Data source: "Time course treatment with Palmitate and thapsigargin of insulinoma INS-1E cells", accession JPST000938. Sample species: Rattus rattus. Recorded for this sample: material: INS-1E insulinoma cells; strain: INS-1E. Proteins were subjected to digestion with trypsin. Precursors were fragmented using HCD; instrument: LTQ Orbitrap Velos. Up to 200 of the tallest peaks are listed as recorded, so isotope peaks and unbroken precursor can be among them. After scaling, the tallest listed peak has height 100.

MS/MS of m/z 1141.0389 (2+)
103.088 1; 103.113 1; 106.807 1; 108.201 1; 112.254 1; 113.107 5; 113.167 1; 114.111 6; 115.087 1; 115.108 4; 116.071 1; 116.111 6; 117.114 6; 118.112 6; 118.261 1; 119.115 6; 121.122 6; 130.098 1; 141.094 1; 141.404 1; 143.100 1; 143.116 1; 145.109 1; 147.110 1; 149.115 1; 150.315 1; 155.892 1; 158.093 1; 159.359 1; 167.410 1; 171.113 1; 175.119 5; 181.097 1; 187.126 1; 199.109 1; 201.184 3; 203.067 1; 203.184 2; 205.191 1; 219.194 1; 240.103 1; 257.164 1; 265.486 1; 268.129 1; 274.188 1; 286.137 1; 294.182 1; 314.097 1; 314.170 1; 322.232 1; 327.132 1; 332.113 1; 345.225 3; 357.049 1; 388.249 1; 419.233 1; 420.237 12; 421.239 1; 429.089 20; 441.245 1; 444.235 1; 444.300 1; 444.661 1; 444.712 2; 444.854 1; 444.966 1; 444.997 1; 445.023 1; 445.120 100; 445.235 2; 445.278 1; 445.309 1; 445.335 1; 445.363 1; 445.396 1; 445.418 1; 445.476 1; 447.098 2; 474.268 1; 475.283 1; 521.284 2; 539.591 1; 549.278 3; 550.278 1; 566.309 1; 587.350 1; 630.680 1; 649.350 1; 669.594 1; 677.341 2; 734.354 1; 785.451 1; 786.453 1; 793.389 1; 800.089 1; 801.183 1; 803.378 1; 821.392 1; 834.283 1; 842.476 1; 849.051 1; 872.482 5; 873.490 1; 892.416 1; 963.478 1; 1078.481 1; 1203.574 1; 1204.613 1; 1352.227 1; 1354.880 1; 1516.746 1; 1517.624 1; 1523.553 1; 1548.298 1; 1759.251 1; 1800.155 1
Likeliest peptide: [iTRAQ8plex]-DEQGSAADSEDSPTIEAVR, probability 0.90
Modifications: an iTRAQ 8-plex tag on the N-terminus
Elemental formula: C85[13C]7H149N26[15N]O40
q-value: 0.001
Observed mass: 2280.063 Da
Order not fixed by the main ion series: S9-D11, P13-T14
Matched peaks: tag reporter = 113.107; tag reporter = 114.111; tag reporter = 115.108; tag reporter = 116.111; tag reporter = 117.114; tag reporter = 118.112; tag reporter = 119.115; tag reporter = 121.122; y1-NH3 = 158.093; y1 = 175.119; y2-NH3 = 257.164; y2 = 274.188; y3 = 345.225; b1 = 420.237; b1 iso1 = 421.239; y4 = 474.268; a2 = 521.284; b2 = 549.278; b2 iso1 = 550.278; y5 = 587.350; a3 = 649.350; b3 = 677.341; b4 = 734.354; y7 = 785.451; y7 iso1 = 786.453; a5 = 793.389; b5-H2O = 803.378; b5 = 821.392; y8 = 872.482; y8 iso1 = 873.490; b7 = 963.478; y11 = 1203.574